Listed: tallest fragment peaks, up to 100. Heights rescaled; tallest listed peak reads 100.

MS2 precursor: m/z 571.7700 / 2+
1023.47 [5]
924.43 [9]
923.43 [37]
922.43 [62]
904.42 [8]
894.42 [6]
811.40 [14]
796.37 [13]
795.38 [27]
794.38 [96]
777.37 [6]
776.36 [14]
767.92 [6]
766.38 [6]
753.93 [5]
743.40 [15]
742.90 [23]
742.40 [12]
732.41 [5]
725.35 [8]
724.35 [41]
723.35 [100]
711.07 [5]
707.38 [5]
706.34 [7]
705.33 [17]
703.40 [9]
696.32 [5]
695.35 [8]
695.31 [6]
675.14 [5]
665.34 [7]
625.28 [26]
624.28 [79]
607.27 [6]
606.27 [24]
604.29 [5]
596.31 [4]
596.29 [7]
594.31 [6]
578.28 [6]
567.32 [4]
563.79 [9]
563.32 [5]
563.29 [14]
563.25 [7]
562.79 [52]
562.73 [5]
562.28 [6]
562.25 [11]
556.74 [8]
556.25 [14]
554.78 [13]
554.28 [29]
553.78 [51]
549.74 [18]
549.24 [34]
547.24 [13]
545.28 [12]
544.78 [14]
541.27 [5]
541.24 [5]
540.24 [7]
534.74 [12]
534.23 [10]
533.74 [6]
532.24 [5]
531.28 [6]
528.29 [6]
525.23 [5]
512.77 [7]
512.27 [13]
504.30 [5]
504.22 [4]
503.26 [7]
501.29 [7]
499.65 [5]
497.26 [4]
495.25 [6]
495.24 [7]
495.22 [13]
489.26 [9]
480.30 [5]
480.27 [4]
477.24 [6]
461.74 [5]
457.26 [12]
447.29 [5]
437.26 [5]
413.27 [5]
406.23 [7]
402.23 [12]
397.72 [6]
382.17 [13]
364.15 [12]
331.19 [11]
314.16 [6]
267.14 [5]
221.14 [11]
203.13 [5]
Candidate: EHDLEVAQTT 99%
Theoretical neutral mass: 1141.5251 Da; Taxon: Homo sapiens; Measured neutral mass: 1141.525 Da
Marked peaks: 723.35 (b6); 794.38 (b7); 624.28 (b5); 922.43 (b8); 562.79 (precursor-H2O++); 724.35 (b6 M+1); 923.43 (b8 M+1); 795.38 (b7 M+1); 625.28 (b5 M+1); 606.27 (b5-H2O); 705.33 (b6-H2O); 743.40 (y7-H2O); 776.36 (b7-H2O); 382.17 (b3); 512.27 (b9++); 495.22 (b4); 402.23 (y4-H2O); 364.15 (b3-H2O); 221.14 (y2); 331.19 (y3-H2O); 904.42 (b8-H2O); 695.35 (a6); 706.34 (b6-H2O M+1); 501.29 (y5-H2O); 596.29 (a5); 894.42 (a8); 477.24 (b4-H2O); 607.27 (b5-H2O M+1); 777.37 (b7-H2O M+1); 766.38 (a7); 267.14 (b2); 203.13 (y2-H2O); 1023.47 (b9)

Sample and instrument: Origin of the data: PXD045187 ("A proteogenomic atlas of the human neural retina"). Sample source (organism): Homo sapiens. Experimental condition: material: neural retina; clinical group: healthy (no visual impairment). Proteins were subjected to digestion with chymotrypsin. The instrument used was timsTOF Pro 2. MS2 resolution: low (0.5 m/z tolerance).